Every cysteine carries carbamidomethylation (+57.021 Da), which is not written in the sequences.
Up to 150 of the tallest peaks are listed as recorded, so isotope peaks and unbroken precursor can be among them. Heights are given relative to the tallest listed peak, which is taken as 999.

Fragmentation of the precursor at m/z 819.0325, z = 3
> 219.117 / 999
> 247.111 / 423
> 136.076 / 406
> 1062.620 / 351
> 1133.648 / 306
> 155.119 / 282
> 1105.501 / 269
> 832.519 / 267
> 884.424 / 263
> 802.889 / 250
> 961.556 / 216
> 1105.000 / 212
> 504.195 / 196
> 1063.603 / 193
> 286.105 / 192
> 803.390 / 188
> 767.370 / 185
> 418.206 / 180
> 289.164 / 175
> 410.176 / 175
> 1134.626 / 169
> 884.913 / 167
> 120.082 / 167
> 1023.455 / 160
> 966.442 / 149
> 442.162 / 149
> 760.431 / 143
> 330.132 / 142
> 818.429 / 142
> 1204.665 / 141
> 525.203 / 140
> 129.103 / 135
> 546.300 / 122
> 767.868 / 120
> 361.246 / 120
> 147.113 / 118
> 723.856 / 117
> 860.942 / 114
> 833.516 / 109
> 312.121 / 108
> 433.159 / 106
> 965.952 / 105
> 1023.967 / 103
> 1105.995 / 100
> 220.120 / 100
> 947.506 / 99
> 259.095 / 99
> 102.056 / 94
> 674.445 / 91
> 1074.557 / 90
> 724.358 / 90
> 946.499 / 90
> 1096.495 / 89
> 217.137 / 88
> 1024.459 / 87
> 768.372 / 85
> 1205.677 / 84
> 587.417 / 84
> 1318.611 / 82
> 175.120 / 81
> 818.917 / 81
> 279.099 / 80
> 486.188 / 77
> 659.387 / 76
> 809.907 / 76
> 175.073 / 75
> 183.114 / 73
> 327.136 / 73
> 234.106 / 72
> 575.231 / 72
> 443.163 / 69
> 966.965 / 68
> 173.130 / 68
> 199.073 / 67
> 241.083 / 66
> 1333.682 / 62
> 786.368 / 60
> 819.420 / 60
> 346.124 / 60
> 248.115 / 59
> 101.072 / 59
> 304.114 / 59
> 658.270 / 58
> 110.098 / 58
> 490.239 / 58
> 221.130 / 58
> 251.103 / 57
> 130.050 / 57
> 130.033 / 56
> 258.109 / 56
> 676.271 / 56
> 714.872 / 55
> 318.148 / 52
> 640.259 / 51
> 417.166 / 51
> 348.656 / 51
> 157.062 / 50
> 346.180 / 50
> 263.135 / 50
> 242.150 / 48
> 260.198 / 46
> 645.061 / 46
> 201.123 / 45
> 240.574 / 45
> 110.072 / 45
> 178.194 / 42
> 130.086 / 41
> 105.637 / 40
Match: M(+15.99)VYDYYASGAEDQWTLKENR
Assignment confidence: high
Alternatives: none
Molecular formula: C108H155N27O37S
Precursor error: -1.7 ppm
Stretches of unproven order: M1-V2, G9-W14
Peak identities: imm. Q at 101.07, imm. E at 102.06, imm. Y at 136.08, y1 at 175.12, b2-CH4SO at 183.11, a2 at 219.12, a2 isotope at 220.12, b2 at 247.11, b2 isotope at 248.12, internal GAE at 258.11, y2 at 289.16, b3-CH4SO at 346.18, b3 at 410.18, y3 at 418.21, internal YDY at 442.16, internal YDY isotope at 443.16, b4 at 525.20, y4 at 546.30, y5 at 659.39, y12++ at 723.86, y12++ isotope at 724.36, y6 at 760.43, y13++ at 767.37, y13++ isotope at 767.87, y13++ 2nd isotope at 768.37, y14++ at 802.89, y14++ isotope at 803.39, y15++ at 884.42, y16++ at 965.95, y17++ at 1023.46, y18-NH3++ at 1096.50, y18++ at 1105.00, y18++ isotope at 1105.50, y18++ 2nd isotope at 1106.00
Probable second peptide in the scan: SSEEAATESASLLTLK, charge 2, m/z 818.92; its peaks: y1 at 147.11, b2 at 175.07, y2 at 260.20, b3 at 304.11, y3 at 361.25, b4 at 433.16, b5 at 504.20, b6 at 575.23, y5 at 587.42, y6 at 674.45, y8 at 832.52, y9 at 961.56, y11 at 1133.65

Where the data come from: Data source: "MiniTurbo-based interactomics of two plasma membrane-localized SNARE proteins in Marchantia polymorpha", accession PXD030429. Species: Marchantia polymorpha. The digest was prepared with trypsin. The measurements used Q Exactive as the mass spectrometer and HCD for fragmentation.